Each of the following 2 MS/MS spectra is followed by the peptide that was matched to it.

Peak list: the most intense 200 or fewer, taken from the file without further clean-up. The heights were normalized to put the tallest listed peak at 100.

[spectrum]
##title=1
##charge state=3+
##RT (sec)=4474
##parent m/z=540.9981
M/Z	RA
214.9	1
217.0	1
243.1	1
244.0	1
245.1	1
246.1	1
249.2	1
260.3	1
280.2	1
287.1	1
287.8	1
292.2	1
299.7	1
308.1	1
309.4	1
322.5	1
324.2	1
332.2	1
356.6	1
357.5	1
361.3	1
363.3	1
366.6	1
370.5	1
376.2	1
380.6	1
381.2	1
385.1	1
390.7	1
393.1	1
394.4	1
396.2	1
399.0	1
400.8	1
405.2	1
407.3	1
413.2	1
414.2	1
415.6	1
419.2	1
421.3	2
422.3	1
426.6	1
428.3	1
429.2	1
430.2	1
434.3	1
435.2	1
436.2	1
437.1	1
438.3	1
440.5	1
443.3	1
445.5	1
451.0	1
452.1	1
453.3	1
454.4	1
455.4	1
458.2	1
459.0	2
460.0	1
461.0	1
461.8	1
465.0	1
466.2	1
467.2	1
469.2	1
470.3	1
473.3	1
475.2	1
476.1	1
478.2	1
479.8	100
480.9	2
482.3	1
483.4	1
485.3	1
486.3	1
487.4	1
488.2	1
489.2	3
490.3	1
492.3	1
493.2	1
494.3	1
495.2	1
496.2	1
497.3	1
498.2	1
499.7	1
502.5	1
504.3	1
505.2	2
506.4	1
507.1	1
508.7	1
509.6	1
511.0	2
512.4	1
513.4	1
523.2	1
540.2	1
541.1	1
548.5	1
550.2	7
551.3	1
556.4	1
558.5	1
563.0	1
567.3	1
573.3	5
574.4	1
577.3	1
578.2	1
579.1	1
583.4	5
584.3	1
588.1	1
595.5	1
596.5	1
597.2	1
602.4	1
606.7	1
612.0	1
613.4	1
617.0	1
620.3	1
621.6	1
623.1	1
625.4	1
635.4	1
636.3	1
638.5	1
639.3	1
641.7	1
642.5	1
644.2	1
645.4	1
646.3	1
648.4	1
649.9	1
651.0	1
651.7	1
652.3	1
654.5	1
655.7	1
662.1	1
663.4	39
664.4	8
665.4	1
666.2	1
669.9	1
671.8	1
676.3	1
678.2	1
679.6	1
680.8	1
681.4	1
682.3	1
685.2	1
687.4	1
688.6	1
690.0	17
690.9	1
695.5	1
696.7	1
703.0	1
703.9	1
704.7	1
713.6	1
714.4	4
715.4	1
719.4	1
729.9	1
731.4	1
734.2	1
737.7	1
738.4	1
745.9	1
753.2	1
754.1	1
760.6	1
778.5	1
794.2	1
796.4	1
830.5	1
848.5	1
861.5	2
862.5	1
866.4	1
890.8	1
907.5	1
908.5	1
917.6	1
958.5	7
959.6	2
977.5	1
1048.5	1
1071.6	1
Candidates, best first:
#1 LEPPLIPFMPLLIK (probable)
Precursor error: +0.0 ppm
Share of listed intensity explained: 65%
Ions assigned:
y8^2: 479.8
b9-H2O^2: 511.0
b5: 550.2
b5+i: 551.3
y5: 583.4
y5+i: 584.3
b6: 663.4
b6+i: 664.4
y12^2: 690.0
y6: 714.4
y6+i: 715.4
y7: 861.5
y7+i: 862.5
y8: 958.5
y8+i: 959.6

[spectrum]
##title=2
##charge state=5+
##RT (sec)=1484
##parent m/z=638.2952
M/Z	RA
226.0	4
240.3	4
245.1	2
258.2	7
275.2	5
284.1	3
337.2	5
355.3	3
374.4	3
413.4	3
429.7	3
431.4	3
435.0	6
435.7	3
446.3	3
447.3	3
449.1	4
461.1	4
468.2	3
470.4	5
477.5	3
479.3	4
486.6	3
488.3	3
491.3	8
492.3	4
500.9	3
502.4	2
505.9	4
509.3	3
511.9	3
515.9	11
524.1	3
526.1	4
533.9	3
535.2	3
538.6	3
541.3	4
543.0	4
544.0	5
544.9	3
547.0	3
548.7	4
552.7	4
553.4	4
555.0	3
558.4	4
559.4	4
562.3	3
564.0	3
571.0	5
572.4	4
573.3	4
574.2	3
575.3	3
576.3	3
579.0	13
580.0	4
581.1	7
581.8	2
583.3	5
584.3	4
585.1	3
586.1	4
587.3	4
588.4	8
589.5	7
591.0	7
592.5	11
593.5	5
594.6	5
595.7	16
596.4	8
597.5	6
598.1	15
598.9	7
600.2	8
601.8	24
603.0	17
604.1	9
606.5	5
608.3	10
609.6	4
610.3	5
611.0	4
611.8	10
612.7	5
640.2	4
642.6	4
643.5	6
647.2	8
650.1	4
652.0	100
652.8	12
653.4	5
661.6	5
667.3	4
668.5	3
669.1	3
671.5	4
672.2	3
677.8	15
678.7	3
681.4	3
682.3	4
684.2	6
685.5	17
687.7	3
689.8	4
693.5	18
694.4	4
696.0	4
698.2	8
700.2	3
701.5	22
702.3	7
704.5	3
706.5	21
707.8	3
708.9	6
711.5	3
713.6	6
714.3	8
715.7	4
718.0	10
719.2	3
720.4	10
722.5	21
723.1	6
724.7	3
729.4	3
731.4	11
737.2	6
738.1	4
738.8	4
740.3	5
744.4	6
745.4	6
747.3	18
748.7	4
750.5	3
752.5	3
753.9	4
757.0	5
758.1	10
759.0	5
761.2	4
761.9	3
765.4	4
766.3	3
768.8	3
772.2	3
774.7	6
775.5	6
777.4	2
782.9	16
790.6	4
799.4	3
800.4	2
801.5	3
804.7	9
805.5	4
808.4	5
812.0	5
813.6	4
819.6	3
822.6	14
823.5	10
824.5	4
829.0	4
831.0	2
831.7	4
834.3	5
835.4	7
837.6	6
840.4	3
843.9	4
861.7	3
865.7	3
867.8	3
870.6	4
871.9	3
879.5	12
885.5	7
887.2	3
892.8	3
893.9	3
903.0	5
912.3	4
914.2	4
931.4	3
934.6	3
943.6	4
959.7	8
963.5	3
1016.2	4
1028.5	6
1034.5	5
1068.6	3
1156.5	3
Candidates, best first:
#1 DSVM[Oxidation]HQKDEALDEENKPGGQQDKTSEQK (confident)
Precursor error: +0.8 ppm
Share of listed intensity explained: 24%
Ions assigned:
y2: 275.2
y14^3: 515.9
y5: 592.5
y5+i: 593.5
y16^3: 601.8
y12^2: 652.0
y18^3: 677.8
b12^2: 693.5
y19^3: 701.5
b6: 714.3
y6: 720.4
b13^2: 758.1
y21^3: 782.9
b14^2: 822.6
b15^2: 879.5

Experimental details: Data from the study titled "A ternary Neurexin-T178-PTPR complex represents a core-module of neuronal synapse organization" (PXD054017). Species in the dataset: Mus musculus and Rattus norvegicus. The proteins had been digested by trypsin. Fragments were measured at unit resolution, so match them within 0.5 m/z.